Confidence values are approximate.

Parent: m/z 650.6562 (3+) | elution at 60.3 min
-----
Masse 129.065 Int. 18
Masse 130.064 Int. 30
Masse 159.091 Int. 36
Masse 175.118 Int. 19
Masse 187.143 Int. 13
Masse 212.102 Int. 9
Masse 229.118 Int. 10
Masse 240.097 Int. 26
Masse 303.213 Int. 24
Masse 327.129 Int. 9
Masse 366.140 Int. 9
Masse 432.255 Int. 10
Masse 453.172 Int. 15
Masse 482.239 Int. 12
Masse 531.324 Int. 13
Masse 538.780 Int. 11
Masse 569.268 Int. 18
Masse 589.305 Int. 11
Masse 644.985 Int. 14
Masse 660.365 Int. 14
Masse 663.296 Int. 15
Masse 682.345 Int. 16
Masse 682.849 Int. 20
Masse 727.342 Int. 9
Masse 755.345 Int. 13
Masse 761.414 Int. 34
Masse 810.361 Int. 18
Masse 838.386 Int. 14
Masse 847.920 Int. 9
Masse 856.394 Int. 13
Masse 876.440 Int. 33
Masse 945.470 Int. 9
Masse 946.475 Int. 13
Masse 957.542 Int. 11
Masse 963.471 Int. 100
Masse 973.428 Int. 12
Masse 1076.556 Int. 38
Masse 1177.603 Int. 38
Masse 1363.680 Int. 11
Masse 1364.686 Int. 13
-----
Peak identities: immonium W = 159.091, y1 = 175.118, int(EV) = 229.118, b2-NH3 = 240.097, y2 = 303.213, b3-NH3 = 327.129, y3 = 432.255, y8 2+ = 482.239, y4 = 531.324, y9 2+ = 538.780, b6-H2O = 569.268, y10 2+ = 589.305, prec-NH3 3+ = 644.985, y5 = 660.365, y11 2+ = 682.345, y11 2+ isotope = 682.849, b7-H2O = 755.345, y6 = 761.414, b8-H2O = 856.394, y7 = 876.440, y8-H2O = 945.470, y8 = 963.471, y9 = 1076.556, y10 = 1177.603, y11 = 1363.680, y11 isotope = 1364.686
Interpretation: QQSGSVWTLSDTEVEKR (prob. 99%)
Monoisotopic mass: 1948.9490 Da
Error: -1.2 ppm
Share of listed intensity explained: 74%
Bonds covered: 11 of 16
Protein: Uncharacterized protein At5g13310 (T31B5_130, Q9LYU5)
Location: 43-59
Taxon: Arabidopsis thaliana
Measured neutral mass: 1948.947 Da
Residues whose order the peaks leave open: Q1-V6

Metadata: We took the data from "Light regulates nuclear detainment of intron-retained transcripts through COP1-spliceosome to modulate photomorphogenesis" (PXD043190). Sample species: Arabidopsis thaliana. Conditions of this sample: genotype: DCS3 overexpression (HA tag); treatment: immunoprecipitation bait DCS3 (HA tag). Proteins were subjected to digestion with trypsin. Spectra from Orbitrap Fusion, fragmentation method HCD.